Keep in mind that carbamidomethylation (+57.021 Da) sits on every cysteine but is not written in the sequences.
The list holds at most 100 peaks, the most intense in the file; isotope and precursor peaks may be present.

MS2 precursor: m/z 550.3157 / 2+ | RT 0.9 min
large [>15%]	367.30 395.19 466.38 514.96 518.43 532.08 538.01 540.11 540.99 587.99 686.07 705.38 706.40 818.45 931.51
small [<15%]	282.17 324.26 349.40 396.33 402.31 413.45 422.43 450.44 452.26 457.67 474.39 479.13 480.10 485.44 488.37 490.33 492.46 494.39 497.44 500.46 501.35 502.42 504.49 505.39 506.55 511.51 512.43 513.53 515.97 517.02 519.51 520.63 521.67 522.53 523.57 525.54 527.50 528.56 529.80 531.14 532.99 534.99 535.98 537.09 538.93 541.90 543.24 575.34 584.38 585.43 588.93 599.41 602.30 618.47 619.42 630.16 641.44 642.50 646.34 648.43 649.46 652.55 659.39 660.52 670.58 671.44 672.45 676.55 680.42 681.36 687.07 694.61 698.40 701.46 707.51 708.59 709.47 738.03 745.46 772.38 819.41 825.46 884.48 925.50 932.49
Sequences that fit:
* APLLGM[+15.9949]VNIR 0.99
PTMs: oxidation on M6
Calculated monoisotopic mass: 1098.6220 Da
Bond coverage: 8 of 9
Precursor neutral mass: 1098.617 Da
Annotated peaks:
  282.17 b3
  367.30 a4
  395.19 b4
  396.33 b4 isotope
  402.31 y3
  452.26 b5
  466.38 y8^2+
  501.35 y4
  514.96 y9^2+
  540.99 prec-H2O^2+
  648.43 y5
  680.42 b7-H2O
  698.40 b7
  705.38 y6
  706.40 y6 isotope
  818.45 y7
  819.41 y7 isotope
  925.50 b9
  931.51 y8
  932.49 y8 isotope

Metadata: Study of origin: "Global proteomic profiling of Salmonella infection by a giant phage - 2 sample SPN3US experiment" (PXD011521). The peptides result from digestion with trypsin. The instrument was LTQ Orbitrap Velos. Fragment masses are of low resolution, good to about 0.5 m/z.